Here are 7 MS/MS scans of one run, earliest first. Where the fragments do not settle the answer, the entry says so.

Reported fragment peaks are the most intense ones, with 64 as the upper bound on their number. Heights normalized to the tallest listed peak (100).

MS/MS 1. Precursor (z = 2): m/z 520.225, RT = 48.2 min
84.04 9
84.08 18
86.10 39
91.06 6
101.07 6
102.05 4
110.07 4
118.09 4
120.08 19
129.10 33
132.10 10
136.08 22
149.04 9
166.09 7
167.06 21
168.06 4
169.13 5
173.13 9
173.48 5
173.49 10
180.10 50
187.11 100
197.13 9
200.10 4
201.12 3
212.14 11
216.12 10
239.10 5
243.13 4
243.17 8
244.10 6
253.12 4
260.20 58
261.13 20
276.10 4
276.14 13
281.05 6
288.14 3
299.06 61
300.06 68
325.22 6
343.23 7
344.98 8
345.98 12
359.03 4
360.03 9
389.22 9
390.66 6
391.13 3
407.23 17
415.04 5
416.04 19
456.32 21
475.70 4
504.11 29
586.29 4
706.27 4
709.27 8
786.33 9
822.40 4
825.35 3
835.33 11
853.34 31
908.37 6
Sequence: VM[Oxidation]QDESFPA (0.85)
Calculated monoisotopic mass: 1038.4328 Da
Cleavages seen: 2 of 8
Order not shown by the fragments: V1-S6, P8-A9
Fragment matches:
84.04 9 imm E-H2O
84.08 18 none
86.10 39 none
91.06 6 none
101.07 6 imm Q
102.05 4 imm E
110.07 4 none
118.09 4 none
120.08 19 imm F
129.10 33 none
132.10 10 none
136.08 22 none
149.04 9 none
166.09 7 none
167.06 21 none
168.06 4 none
169.13 5 none
173.13 9 none
173.48 5 none
173.49 10 none
180.10 50 none
187.11 100 y2
197.13 9 none
200.10 4 none
201.12 3 none
212.14 11 none
216.12 10 none
239.10 5 none
243.13 4 none
243.17 8 none
244.10 6 none
253.12 4 none
260.20 58 none
261.13 20 none
276.10 4 none
276.14 13 none
281.05 6 none
288.14 3 none
299.06 61 none
300.06 68 none
325.22 6 none
343.23 7 none
344.98 8 none
345.98 12 none
359.03 4 none
360.03 9 none
389.22 9 none
390.66 6 none
391.13 3 none
407.23 17 none
415.04 5 none
416.04 19 none
456.32 21 none
475.70 4 none
504.11 29 none
586.29 4 none
706.27 4 b6
709.27 8 none
786.33 9 none
822.40 4 none
825.35 3 a7
835.33 11 b7-H2O
853.34 31 b7
908.37 6 none

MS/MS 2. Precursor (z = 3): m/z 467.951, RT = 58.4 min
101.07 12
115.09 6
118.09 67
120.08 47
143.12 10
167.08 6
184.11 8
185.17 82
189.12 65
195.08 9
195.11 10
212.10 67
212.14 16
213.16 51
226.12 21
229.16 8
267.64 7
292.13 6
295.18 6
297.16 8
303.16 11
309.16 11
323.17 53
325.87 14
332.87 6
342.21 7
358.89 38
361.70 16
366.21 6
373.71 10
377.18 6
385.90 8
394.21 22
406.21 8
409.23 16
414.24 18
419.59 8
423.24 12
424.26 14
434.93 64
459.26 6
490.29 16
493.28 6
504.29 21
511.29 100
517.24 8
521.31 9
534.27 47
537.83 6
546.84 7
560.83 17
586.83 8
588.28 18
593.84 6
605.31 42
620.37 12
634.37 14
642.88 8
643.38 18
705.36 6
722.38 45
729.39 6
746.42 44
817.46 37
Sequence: VIDRRVRELFV (0.70)
Fragment matches:
101.07 12 none
115.09 6 none
118.09 67 y1
120.08 47 imm F
143.12 10 none
167.08 6 none
184.11 8 none
185.17 82 a2
189.12 65 none
195.08 9 none
195.11 10 none
212.10 67 none
212.14 16 none
213.16 51 b2
226.12 21 none
229.16 8 none
267.64 7 none
292.13 6 none
295.18 6 none
297.16 8 none
303.16 11 none
309.16 11 none
323.17 53 none
325.87 14 none
332.87 6 none
342.21 7 none
358.89 38 y8+++
361.70 16 none
366.21 6 none
373.71 10 none
377.18 6 none
385.90 8 none
394.21 22 none
406.21 8 none
409.23 16 none
414.24 18 none
419.59 8 none
423.24 12 none
424.26 14 none
434.93 64 y10+++
459.26 6 none
490.29 16 none
493.28 6 none
504.29 21 b8-NH3++
511.29 100 none
517.24 8 none
521.31 9 none
534.27 47 none
537.83 6 y8++
546.84 7 none
560.83 17 b9-NH3++
586.83 8 y9-NH3++
588.28 18 none
593.84 6 none
605.31 42 none
620.37 12 none
634.37 14 b10-NH3++
642.88 8 b10++
643.38 18 y10-NH3++
705.36 6 none
722.38 45 none
729.39 6 none
746.42 44 none
817.46 37 none
Looks chimeric with: VLPNPPQAV/2 at m/z 467.77, with 189.12: y2, 414.24: y4, 424.26: b4, 511.29: y5, 521.31: b5, 722.38: y7, 746.42: b7, 817.46: b8

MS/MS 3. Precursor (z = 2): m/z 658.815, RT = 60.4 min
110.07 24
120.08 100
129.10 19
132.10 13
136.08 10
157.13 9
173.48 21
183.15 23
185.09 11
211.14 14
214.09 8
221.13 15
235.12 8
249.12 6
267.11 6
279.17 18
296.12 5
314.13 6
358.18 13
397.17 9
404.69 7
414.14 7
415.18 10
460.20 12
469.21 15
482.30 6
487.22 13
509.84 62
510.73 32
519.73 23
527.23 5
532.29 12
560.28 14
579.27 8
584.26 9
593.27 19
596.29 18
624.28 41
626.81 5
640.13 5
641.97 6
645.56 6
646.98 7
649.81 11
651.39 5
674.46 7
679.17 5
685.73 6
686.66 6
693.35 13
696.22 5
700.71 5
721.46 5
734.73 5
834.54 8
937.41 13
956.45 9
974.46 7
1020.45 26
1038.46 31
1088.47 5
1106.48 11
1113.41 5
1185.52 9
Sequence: PLM[Oxidation]EHPSETFL (0.99)
Calculated monoisotopic mass: 1315.6118 Da
Cleavages seen: 9 of 10
Protein match: Nipped-B-like protein (NIPBL, Q6KC79)
Protein's organism: Homo sapiens
Order not shown by the fragments: P1-L2
Fragment matches:
110.07 24 imm H
120.08 100 imm F
129.10 19 none
132.10 13 y1
136.08 10 none
157.13 9 none
173.48 21 none
183.15 23 a2
185.09 11 int PS
211.14 14 b2
214.09 8 none
221.13 15 int TF-CO
235.12 8 int HP
249.12 6 int TF
267.11 6 int EH
279.17 18 y2
296.12 5 int PSE-H2O
314.13 6 int PSE
358.18 13 b3
397.17 9 none
404.69 7 b7++
414.14 7 int M[Oxidation]EH
415.18 10 int PSET
460.20 12 b8-H2O++
469.21 15 b8++
482.30 6 none
487.22 13 b4
509.84 62 none
510.73 32 b9-H2O++
519.73 23 b9++
527.23 5 int LM[Oxidation]EH
532.29 12 none
560.28 14 b5-CH4SO
579.27 8 none
584.26 9 b10-H2O++
593.27 19 b10++
596.29 18 y5
624.28 41 b5
626.81 5 parent-CH4SO++
640.13 5 none
641.97 6 none
645.56 6 none
646.98 7 none
649.81 11 parent-H2O++
651.39 5 none
674.46 7 none
679.17 5 none
685.73 6 none
686.66 6 none
693.35 13 y6
696.22 5 none
700.71 5 none
721.46 5 none
734.73 5 none
834.54 8 none
937.41 13 b8
956.45 9 none
974.46 7 b9-CH4SO
1020.45 26 b9-H2O
1038.46 31 b9
1088.47 5 y9-H2O
1106.48 11 y9
1113.41 5 none
1185.52 9 b10

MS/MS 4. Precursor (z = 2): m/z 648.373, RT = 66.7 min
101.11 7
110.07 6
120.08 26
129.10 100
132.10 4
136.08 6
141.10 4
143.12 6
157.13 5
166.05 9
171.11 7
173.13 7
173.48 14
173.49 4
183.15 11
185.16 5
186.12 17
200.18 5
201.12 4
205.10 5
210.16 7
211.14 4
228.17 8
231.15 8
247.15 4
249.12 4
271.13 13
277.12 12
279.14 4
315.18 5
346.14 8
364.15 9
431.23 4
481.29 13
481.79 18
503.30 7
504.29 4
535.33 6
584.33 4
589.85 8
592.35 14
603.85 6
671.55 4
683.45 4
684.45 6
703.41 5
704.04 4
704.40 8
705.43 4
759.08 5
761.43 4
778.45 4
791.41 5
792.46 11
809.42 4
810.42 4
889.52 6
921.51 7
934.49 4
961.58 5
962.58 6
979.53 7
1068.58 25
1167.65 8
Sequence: KVFESIGKFGLA (0.99)
Calculated monoisotopic mass: 1294.7285 Da
Cleavages seen: 9 of 11
Protein match: Prohibitin 1 (PHB1, P35232)
Protein's organism: Homo sapiens
Order not shown by the fragments: F9-L11
Fragment matches:
101.11 7 a1
110.07 6 none
120.08 26 imm F
129.10 100 none
132.10 4 none
136.08 6 none
141.10 4 none
143.12 6 none
157.13 5 none
166.05 9 none
171.11 7 none
173.13 7 none
173.48 14 none
173.49 4 none
183.15 11 none
185.16 5 none
186.12 17 none
200.18 5 a2
201.12 4 none
205.10 5 none
210.16 7 b2-H2O
211.14 4 b2-NH3
228.17 8 b2
231.15 8 none
247.15 4 none
249.12 4 none
271.13 13 none
277.12 12 none
279.14 4 none
315.18 5 none
346.14 8 int FES-H2O
364.15 9 int FES
431.23 4 none
481.29 13 none
481.79 18 none
503.30 7 none
504.29 4 b4
535.33 6 y5
584.33 4 y11++
589.85 8 none
592.35 14 y6
603.85 6 b11++
671.55 4 none
683.45 4 none
684.45 6 none
703.41 5 none
704.04 4 none
704.40 8 b6
705.43 4 y7
759.08 5 none
761.43 4 b7
778.45 4 none
791.41 5 none
792.46 11 y8
809.42 4 none
810.42 4 none
889.52 6 b8
921.51 7 y9
934.49 4 none
961.58 5 none
962.58 6 none
979.53 7 none
1068.58 25 y10
1167.65 8 y11

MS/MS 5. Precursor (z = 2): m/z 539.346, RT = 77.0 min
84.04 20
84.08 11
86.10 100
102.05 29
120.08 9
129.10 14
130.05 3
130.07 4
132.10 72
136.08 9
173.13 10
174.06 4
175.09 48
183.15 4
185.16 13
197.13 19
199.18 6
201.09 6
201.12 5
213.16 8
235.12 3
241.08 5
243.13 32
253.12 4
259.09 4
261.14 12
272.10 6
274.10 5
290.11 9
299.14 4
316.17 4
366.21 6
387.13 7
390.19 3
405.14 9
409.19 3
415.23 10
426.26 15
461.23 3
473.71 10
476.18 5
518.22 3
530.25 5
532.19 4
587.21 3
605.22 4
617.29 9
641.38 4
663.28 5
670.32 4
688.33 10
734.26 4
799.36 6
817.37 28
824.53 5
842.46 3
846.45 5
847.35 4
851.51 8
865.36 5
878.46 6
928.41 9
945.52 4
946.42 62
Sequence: ILPIKFPHL (0.90)
Calculated monoisotopic mass: 1076.6746 Da
Cleavages seen: 4 of 8
Order not shown by the fragments: P3-I4, K5-F6, P7-H8
Fragment matches:
84.04 20 none
84.08 11 imm K-NH3
86.10 100 imm L/I
102.05 29 none
120.08 9 imm F
129.10 14 none
130.05 3 none
130.07 4 none
132.10 72 y1
136.08 9 none
173.13 10 none
174.06 4 none
175.09 48 none
183.15 4 none
185.16 13 none
197.13 19 none
199.18 6 a2
201.09 6 none
201.12 5 none
213.16 8 none
235.12 3 none
241.08 5 none
243.13 32 none
253.12 4 none
259.09 4 none
261.14 12 none
272.10 6 none
274.10 5 none
290.11 9 none
299.14 4 none
316.17 4 none
366.21 6 y3
387.13 7 none
390.19 3 none
405.14 9 none
409.19 3 none
415.23 10 none
426.26 15 y7++
461.23 3 none
473.71 10 none
476.18 5 none
518.22 3 none
530.25 5 none
532.19 4 none
587.21 3 none
605.22 4 none
617.29 9 none
641.38 4 y5
663.28 5 none
670.32 4 none
688.33 10 none
734.26 4 none
799.36 6 none
817.37 28 none
824.53 5 none
842.46 3 none
846.45 5 none
847.35 4 none
851.51 8 y7
865.36 5 none
878.46 6 none
928.41 9 none
945.52 4 none
946.42 62 none

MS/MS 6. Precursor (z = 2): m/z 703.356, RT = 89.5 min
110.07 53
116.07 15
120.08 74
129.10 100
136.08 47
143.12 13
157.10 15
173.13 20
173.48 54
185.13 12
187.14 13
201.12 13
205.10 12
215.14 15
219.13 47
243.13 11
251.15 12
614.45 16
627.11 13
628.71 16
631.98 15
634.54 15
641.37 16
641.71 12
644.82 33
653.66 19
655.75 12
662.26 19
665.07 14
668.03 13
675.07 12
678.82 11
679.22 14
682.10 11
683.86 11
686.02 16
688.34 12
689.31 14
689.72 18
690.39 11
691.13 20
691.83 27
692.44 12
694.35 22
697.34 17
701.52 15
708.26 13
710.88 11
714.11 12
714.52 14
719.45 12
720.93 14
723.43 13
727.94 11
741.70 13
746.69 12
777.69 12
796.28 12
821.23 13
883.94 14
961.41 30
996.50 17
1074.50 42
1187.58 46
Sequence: TMYEHLGELLTV (0.90)
Calculated monoisotopic mass: 1404.6959 Da
Cleavages seen: 5 of 11
Protein match: WASH complex subunit 4 (WASHC4, Q2M389)
Protein's organism: Homo sapiens
Order not shown by the fragments: T1-H5, L6-E8
Fragment matches:
110.07 53 imm H
116.07 15 none
120.08 74 none
129.10 100 none
136.08 47 imm Y
143.12 13 none
157.10 15 none
173.13 20 none
173.48 54 none
185.13 12 none
187.14 13 none
201.12 13 y2-H2O
205.10 12 a2
215.14 15 none
219.13 47 y2
243.13 11 none
251.15 12 none
614.45 16 none
627.11 13 none
628.71 16 none
631.98 15 none
634.54 15 none
641.37 16 none
641.71 12 none
644.82 33 b11++
653.66 19 none
655.75 12 none
662.26 19 b5
665.07 14 none
668.03 13 none
675.07 12 none
678.82 11 none
679.22 14 none
682.10 11 none
683.86 11 none
686.02 16 none
688.34 12 none
689.31 14 none
689.72 18 none
690.39 11 none
691.13 20 none
691.83 27 none
692.44 12 none
694.35 22 parent-H2O++
697.34 17 none
701.52 15 none
708.26 13 none
710.88 11 none
714.11 12 none
714.52 14 none
719.45 12 none
720.93 14 none
723.43 13 none
727.94 11 none
741.70 13 none
746.69 12 none
777.69 12 none
796.28 12 none
821.23 13 none
883.94 14 none
961.41 30 b8
996.50 17 none
1074.50 42 b9
1187.58 46 b10

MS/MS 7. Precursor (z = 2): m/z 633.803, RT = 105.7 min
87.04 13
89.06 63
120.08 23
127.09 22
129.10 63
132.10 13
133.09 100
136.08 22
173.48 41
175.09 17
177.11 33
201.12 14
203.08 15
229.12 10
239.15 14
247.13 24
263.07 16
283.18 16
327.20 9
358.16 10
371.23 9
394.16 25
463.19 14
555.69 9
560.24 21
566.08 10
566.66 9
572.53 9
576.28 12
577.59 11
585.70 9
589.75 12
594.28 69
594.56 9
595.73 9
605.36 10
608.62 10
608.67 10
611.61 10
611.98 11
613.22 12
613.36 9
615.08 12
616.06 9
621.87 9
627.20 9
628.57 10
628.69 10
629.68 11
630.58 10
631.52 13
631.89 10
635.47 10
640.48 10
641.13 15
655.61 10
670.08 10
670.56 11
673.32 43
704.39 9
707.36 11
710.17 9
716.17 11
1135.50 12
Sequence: AMLDEISLM[Oxidation]DL (0.99)
Calculated monoisotopic mass: 1265.5883 Da
Cleavages seen: 6 of 10
Protein match: Endoplasmic reticulum membrane sensor NFE2L1 (NFE2L1, Q14494)
Protein's organism: Homo sapiens
Order not shown by the fragments: A1-M2, L3-E5, S7-L8
Fragment matches:
87.04 13 none
89.06 63 none
120.08 23 none
127.09 22 none
129.10 63 none
132.10 13 y1
133.09 100 none
136.08 22 none
173.48 41 none
175.09 17 a2
177.11 33 none
201.12 14 none
203.08 15 b2
229.12 10 y2-H2O
239.15 14 none
247.13 24 y2
263.07 16 none
283.18 16 none
327.20 9 none
358.16 10 int LDE
371.23 9 none
394.16 25 y3
463.19 14 int SLM[Oxidation]D
555.69 9 none
560.24 21 b5
566.08 10 none
566.66 9 none
572.53 9 none
576.28 12 y5-H2O
577.59 11 none
585.70 9 none
589.75 12 none
594.28 69 y5
594.56 9 none
595.73 9 none
605.36 10 none
608.62 10 none
608.67 10 none
611.61 10 none
611.98 11 none
613.22 12 none
613.36 9 none
615.08 12 none
616.06 9 none
621.87 9 none
627.20 9 none
628.57 10 none
628.69 10 none
629.68 11 none
630.58 10 none
631.52 13 none
631.89 10 none
635.47 10 none
640.48 10 none
641.13 15 none
655.61 10 none
670.08 10 none
670.56 11 none
673.32 43 b6
704.39 9 none
707.36 11 y6
710.17 9 none
716.17 11 none
1135.50 12 b10

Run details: This sample is of Homo sapiens origin. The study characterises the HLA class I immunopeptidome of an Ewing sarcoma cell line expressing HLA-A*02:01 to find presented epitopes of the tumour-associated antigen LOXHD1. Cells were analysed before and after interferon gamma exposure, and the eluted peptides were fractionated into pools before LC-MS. Sample conditions: run type: fraction series; strain: SK-N-MC expressing HLA-A*02:01; material: cells; health: Ewing sarcoma; treatment: interferon gamma; dose: 100 IU/mL; time: 24 h; extract: HLA class I peptides (bb7.2 immunoprecipitation); fraction: 4. The peptides were measured without protease digestion. Fragmentation: HCD; instrument: Orbitrap Fusion.